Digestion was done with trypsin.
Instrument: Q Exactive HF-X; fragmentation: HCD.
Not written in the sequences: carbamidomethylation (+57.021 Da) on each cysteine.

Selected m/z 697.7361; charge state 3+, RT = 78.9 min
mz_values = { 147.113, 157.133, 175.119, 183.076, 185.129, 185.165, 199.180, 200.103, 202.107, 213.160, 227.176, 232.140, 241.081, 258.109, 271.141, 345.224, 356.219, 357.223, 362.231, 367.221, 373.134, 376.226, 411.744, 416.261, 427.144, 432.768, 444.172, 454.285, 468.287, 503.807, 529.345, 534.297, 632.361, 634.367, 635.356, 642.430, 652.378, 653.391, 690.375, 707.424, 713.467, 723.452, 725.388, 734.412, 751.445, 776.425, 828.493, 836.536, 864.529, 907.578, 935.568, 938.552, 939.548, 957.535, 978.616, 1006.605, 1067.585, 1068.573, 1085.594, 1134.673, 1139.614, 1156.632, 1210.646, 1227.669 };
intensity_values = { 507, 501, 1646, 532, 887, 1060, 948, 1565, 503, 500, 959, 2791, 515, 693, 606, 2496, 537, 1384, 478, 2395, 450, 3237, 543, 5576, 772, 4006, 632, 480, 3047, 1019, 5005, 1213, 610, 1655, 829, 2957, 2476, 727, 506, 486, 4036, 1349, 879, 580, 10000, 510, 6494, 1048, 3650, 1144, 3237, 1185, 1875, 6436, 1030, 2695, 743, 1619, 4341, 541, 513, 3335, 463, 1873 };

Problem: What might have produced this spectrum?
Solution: SRLPPTVLAAQEDALLALGR
Estimated confidence: almost certain

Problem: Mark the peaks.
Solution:
751.45  b7
828.49  y8
957.54  y9
416.26  y4
529.35  y5
1085.59  y10
713.47  y7
432.77  b8^2
864.53  b8
1156.63  y11
376.23  b7^2
935.57  b9
468.29  b9^2
642.43  y6
232.14  y2
1006.61  b10
345.22  y3
652.38  b6
367.22  b7-H2O^2
1227.67  y12
634.37  b6-H2O
175.12  y1
1068.57  y10-NH3
200.10  AQ internal
357.22  b3
723.45  a7
907.58  a9
185.17  VL-CO internal
836.54  a8
503.81  b10^2
227.18  LL internal
199.18  LL-CO internal
185.13  LA internal
725.39  b14^2
635.36  b6-NH3
1067.59  y10-H2O
258.11  QE internal
444.17  AQED internal
632.36  b12^2
271.14  AAQ internal
1139.61  y11-NH3
157.13  LA-CO internal
213.16  VL internal
1210.65  y12-NH3
373.13  QED internal

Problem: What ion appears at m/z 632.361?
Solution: m/z 632.361 corresponds to b12^2, i.e. the first 12 residues (SRLPPTVLAAQE), charge 2+.

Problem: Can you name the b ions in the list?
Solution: b3, b6, b7, b8, b9, b10, b12 and b14.

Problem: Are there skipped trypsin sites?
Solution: 1, on the C-terminal side of R2.